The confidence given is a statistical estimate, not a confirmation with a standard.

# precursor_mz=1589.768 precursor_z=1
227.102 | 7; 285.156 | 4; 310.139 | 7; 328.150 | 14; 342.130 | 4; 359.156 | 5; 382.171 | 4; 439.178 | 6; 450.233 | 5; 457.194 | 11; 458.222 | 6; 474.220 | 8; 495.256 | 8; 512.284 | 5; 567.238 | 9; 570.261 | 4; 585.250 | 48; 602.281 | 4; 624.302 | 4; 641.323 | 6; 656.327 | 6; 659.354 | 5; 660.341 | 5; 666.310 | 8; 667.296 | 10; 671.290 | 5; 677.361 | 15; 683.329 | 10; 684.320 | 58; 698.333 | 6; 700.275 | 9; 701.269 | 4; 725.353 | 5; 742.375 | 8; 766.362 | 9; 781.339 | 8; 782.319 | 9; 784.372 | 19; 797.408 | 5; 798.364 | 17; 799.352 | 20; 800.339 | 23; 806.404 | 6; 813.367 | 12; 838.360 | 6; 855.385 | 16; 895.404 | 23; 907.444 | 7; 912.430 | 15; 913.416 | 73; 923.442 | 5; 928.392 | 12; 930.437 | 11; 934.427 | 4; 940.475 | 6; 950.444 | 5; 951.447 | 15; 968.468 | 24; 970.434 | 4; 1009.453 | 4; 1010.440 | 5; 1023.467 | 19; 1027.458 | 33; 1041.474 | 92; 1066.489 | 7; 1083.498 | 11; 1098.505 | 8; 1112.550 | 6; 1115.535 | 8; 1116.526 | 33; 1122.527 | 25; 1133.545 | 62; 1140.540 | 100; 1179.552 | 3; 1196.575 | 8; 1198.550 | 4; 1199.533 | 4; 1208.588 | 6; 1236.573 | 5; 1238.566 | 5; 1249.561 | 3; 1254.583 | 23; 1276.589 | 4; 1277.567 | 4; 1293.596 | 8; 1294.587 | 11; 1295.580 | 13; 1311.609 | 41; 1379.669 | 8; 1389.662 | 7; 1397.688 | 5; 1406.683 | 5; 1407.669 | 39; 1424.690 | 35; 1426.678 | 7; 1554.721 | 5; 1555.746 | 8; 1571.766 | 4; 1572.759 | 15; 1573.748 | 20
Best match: IDLDPETEQVNGLF
How sure: almost certain, 99%
Modifications: none
Formula: C70H108N16O26
Explained intensity: 62%
Cleavages seen: 9 of 13
Taxon: Homo sapiens
Peak annotations: 227.102 int PE | 285.156 int NGL | 310.139 int PET-H2O | 328.150 int PET | 342.130 int DPE | 359.156 int TEQ | 450.233 y4 | 457.194 int PETE | 458.222 int TEQV | 585.250 int PETEQ | 677.361 y6 | 683.329 b6 | 684.320 int PETEQV | 766.362 b7-H2O | 784.372 b7 | 806.404 y7 | 895.404 b8-H2O | 907.444 y8 | 913.416 b8 | 1023.467 b9-H2O | 1041.474 b9 | 1112.550 a10 | 1115.535 y10-H2O | 1116.526 y10-NH3 | 1122.527 b10-H2O | 1133.545 y10 | 1140.540 b10 | 1236.573 b11-H2O | 1254.583 b11 | 1293.596 b12-H2O | 1294.587 b12-NH3 | 1295.580 b12-NH3 isotope | 1311.609 b12 | 1406.683 b13-H2O | 1407.669 b13-NH3 | 1424.690 b13 | 1571.766 parent-H2O

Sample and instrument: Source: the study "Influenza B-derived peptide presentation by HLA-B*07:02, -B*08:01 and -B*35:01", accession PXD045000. Derived from Homo sapiens. Experimental condition: strain: C1R.B*07:02; material: B-lymphoblastoid cells; genotype: transfected with HLA-B*07:02; treatment: uninfected; extract: HLA class I peptides immunopurified with W6/32 antibody; fraction: pool 9. Sample preparation did not include digestion with a protease. Run on Q Exactive.